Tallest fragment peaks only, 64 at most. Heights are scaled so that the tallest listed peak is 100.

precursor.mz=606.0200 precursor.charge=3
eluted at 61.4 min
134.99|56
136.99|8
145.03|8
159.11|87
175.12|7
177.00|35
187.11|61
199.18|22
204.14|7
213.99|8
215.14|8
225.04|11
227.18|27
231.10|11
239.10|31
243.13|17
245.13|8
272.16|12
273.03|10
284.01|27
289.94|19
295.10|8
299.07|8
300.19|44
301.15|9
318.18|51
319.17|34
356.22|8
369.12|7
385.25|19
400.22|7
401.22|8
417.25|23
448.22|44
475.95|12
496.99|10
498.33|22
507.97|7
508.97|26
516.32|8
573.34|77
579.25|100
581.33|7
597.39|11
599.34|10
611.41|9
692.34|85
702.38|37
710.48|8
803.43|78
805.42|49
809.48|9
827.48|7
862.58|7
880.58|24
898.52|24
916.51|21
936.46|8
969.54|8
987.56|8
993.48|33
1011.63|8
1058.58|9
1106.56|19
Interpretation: TGLLIIVLGMILMEGSR - firm, 99%
Monoisotopic mass: 1815.0362 Da
Error: +1.1 ppm
Matched intensity: 33%
Cleavages seen: 13 of 16
Source protein: Melanoma-associated antigen 8 (MAGEA8, P43361)
Protein positions: 202-218
Measured neutral mass: 1815.038 Da
Marked peaks: 175.12 -> y1 | 272.16 -> b3 | 319.17 -> y3 | 385.25 -> b4 | 401.22 -> int VLGM | 448.22 -> y4 | 498.33 -> b5 | 579.25 -> y5 | 611.41 -> b6 | 692.34 -> y6 | 710.48 -> b7 | 805.42 -> y7 | 862.58 -> b9-H2O | 880.58 -> b9 | 936.46 -> y8 | 993.48 -> y9 | 1011.63 -> b10 | 1106.56 -> y10

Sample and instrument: The biological material was derived from Homo sapiens. Proteolytic enzyme: trypsin. The spectra were recorded with HCD fragmentation.